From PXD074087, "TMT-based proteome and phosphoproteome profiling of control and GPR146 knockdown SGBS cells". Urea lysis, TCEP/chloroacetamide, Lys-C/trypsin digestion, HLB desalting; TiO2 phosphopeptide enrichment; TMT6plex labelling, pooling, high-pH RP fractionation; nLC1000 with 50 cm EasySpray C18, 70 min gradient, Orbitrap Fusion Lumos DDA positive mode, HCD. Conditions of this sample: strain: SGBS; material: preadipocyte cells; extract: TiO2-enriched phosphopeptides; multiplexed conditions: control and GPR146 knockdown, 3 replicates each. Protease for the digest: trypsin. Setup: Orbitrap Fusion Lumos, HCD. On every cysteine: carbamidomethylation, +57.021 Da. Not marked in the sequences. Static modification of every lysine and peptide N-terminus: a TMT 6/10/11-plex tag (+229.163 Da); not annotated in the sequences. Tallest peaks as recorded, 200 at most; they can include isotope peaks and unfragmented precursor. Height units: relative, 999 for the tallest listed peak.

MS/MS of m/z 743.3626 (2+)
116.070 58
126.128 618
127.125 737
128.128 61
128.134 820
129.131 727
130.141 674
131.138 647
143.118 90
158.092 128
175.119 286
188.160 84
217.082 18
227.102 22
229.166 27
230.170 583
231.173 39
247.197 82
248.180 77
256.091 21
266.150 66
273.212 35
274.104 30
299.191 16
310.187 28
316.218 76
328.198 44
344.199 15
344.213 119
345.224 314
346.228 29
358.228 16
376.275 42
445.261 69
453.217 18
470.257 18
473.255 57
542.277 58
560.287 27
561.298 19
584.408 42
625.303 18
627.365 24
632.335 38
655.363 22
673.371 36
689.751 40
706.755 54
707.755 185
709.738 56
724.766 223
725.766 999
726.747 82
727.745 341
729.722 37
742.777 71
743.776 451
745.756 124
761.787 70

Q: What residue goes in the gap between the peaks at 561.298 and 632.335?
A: For a gap of 71.037, the match is alanine (A), with residue mass 71.037.

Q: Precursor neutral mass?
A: The expression (m/z − 1.00728) × 2 evaluates to 1484.711 Da.

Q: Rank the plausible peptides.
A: NESLT[+79.9663]ATDGLR (highly likely, 90%); else NES[+79.9663]LTATDGLR (less likely, 5%)

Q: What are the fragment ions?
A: 128.13 tag reporter | 127.13 tag reporter | 129.13 tag reporter | 130.14 tag reporter | 131.14 tag reporter | 126.13 tag reporter | 230.17 tag ion | 345.22 y3 | 175.12 y1 | 158.09 y1-NH3 | 344.21 b1 | 316.22 a1 | 445.26 a2 | 128.13 tag reporter | 542.28 b3-H2O | 473.26 b2 | 328.20 y3-NH3 | 231.17 tag ion iso1 | 632.34 y6 | 673.37 b4 | 274.10 int(TDG) | 346.23 y3 iso1 | 560.29 b3 | 655.36 b4-H2O | 256.09 int(TDG-H2O) | 561.30 y5

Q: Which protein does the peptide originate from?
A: SH3 and PX domain-containing protein 2A (SH3PXD2A, Q5TCZ1), residues 1000 to 1010.

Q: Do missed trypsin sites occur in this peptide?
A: The peptide contains none.